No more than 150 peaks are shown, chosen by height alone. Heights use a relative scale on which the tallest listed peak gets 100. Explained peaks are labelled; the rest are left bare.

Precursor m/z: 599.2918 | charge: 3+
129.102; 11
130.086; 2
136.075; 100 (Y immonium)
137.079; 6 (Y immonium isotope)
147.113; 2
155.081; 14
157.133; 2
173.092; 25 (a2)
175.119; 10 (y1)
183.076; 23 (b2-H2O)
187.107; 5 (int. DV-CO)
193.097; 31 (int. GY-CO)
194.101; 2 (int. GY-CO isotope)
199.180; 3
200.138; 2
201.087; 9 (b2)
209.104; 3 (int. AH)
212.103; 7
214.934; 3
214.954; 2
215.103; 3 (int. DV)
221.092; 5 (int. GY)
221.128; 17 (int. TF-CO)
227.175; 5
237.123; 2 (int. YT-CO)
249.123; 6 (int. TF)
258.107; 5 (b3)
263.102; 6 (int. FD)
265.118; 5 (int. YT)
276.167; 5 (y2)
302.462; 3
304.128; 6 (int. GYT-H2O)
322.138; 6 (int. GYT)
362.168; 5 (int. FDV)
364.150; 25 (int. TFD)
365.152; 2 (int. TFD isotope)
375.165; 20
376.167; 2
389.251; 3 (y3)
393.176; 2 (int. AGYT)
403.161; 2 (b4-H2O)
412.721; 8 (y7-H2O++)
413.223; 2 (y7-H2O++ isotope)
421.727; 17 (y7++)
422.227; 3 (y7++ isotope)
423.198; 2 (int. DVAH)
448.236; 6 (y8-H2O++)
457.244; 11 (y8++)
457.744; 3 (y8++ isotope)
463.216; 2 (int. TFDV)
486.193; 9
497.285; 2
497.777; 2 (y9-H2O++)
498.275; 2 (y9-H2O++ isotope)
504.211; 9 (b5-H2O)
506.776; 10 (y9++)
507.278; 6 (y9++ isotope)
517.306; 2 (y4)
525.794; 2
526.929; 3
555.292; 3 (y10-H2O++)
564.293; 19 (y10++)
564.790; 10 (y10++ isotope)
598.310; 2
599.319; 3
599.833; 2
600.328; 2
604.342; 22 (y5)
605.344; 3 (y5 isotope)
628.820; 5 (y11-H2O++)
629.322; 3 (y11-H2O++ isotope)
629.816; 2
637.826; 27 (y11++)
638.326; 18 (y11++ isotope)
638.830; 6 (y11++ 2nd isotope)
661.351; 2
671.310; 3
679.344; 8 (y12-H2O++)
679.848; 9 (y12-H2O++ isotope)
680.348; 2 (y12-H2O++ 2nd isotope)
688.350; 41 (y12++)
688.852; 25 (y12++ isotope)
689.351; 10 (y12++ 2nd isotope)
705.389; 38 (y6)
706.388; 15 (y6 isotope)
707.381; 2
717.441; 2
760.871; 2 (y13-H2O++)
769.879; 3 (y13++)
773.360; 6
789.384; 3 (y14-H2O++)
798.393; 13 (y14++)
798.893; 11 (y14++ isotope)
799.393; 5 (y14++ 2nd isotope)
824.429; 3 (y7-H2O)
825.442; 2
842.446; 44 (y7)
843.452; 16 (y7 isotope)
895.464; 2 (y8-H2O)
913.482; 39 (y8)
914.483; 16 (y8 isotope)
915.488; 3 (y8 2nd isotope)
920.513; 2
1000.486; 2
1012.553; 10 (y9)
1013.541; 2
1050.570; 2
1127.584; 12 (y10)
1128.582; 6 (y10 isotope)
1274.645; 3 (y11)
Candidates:
* EAGYTFDVAHTSQLTR | near certain
Molecular formula: C78H118N22O27; Monoisotopic mass: 1794.8537 Da; Precursor mass error: -0.1 ppm; Share of listed intensity explained: 87%; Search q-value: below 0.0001; Taxon: Nasonia vitripennis; Precursor neutral mass: 1794.854 Da; Stretches of unproven order: E1-A2

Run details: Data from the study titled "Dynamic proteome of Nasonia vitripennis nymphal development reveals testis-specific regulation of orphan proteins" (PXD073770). This sample is of Nasonia vitripennis origin. Cleavage enzyme: trypsin. Acquired on Q Exactive HF.